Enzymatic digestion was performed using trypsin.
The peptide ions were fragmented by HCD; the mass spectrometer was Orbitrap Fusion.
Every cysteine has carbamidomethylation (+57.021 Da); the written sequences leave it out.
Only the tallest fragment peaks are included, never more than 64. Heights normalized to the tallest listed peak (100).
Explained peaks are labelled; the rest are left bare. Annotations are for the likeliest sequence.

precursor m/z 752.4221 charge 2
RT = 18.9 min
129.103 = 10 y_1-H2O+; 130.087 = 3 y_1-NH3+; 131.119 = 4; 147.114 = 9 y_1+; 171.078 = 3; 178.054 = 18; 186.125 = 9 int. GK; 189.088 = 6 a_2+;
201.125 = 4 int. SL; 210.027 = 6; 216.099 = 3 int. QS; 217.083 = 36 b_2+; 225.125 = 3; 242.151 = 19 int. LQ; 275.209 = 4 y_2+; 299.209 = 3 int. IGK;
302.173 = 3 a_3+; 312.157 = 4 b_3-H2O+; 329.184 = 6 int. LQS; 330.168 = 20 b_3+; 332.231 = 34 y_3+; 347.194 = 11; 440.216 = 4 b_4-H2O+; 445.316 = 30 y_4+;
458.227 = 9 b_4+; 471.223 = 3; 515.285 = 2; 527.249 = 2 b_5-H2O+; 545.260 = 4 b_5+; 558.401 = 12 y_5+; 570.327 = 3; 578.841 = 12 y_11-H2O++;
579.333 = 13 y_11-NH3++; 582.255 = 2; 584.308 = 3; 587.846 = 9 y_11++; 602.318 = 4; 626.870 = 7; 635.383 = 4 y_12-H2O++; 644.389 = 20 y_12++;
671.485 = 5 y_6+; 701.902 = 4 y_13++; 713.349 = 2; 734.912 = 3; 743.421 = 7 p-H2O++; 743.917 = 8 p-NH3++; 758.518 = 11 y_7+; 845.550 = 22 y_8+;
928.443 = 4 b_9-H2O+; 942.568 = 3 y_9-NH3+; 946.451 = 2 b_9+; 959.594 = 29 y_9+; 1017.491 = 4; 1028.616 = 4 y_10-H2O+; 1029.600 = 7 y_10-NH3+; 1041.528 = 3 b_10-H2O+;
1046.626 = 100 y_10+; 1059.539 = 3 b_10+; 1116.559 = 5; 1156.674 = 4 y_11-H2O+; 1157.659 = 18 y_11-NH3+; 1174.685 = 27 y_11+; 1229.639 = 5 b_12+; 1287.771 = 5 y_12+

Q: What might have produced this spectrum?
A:
- TDLQSNSSLIIGKK (99%)